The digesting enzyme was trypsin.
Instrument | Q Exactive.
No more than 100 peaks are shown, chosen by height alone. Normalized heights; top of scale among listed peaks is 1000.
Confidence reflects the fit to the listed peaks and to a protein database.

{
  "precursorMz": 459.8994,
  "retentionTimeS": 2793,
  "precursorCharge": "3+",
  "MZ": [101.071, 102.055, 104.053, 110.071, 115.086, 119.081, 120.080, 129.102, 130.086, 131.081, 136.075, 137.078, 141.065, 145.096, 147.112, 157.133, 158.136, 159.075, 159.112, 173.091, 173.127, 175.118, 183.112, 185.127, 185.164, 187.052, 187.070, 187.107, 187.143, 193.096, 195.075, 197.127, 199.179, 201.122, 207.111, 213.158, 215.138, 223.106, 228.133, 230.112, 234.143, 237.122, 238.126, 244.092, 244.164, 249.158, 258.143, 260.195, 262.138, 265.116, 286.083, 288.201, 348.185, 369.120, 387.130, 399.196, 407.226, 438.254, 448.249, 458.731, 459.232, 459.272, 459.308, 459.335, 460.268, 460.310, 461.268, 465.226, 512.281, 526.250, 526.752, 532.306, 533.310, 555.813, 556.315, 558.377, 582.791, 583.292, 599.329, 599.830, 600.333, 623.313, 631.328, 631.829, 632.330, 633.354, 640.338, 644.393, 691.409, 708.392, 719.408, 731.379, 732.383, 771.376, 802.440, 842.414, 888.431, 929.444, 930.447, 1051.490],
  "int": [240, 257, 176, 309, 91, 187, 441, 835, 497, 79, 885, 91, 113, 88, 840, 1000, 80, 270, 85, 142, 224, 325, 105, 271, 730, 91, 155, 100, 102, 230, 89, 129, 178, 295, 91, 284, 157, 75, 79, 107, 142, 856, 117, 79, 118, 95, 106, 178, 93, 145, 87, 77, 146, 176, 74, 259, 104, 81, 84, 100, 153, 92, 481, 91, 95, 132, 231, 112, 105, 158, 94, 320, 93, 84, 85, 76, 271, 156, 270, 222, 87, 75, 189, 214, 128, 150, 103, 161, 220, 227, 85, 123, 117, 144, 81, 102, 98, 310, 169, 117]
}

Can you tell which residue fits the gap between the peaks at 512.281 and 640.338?
The residue matching the gap of 128.057 is glutamine (Q), residue mass 128.059.

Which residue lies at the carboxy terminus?
Lysine, i.e. K.

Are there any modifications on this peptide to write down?
No modifications to list.

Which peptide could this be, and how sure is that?
AITYSAMQIHDK
Chance of being right: 99%
Alternatives: -

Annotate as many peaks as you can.
147.112 is y(1), 262.138 is y(2), 399.196 is y(3), 512.281 is y(4), 640.338 is y(5), 771.376 is y(6), 842.414 is y(7), 929.444 is y(8), 465.226 is y(8) 2+, 185.127 is b(2), 129.102 is y(1)-H2O, 130.086 is y(1)-NH3, 623.313 is y(5)-NH3, 157.133 is a(2), 101.071 is Q immonium, 104.053 is M immonium, 110.071 is H immonium, 136.075 is Y immonium, 137.078 is Y immonium M+1, 158.136 is a(2) M+1, 930.447 is y(8) M+1